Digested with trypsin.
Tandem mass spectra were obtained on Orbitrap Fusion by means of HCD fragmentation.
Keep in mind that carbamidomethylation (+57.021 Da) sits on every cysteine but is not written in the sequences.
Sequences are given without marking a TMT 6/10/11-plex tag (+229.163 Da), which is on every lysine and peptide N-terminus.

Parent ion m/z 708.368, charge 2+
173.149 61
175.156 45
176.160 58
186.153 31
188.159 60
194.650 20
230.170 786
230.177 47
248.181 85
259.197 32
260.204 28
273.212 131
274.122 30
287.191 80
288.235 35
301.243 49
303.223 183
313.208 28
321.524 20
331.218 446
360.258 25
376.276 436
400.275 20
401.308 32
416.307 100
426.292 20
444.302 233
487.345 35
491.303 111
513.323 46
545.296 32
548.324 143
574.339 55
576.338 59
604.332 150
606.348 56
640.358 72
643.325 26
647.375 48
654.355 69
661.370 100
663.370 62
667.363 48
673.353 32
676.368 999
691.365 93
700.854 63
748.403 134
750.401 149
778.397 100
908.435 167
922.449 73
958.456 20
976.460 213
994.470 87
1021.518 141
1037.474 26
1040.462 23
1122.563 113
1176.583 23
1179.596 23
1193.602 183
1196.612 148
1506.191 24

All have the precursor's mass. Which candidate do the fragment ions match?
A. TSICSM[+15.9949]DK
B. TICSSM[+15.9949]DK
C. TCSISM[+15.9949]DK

Best fit: B
Matching b and y ions: 6 for A, 8 for B and 6 for C.

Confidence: 0.99
Fragment assignments: 230.170 (whole tag); 303.223 (a1+); 331.218 (b1+); 376.276 (y1+); 416.307 (a2+); 426.292 (b2-H2O+); 444.302 (b2+); 491.303 (y2+); 574.339 (y3-CH4SO+); 576.338 (a3+); 604.332 (b3+); 661.370 (y4-CH4SO+); 663.370 (a4+); 673.353 (b4-H2O+); 676.368 (prec-CH4SO++); 691.365 (b4+); 748.403 (y5-CH4SO+); 750.401 (a5+); 778.397 (b5+); 908.435 (y6-CH4SO+); 976.460 (b7-CH4SO+); 1021.518 (y7-CH4SO+); 1040.462 (b7+)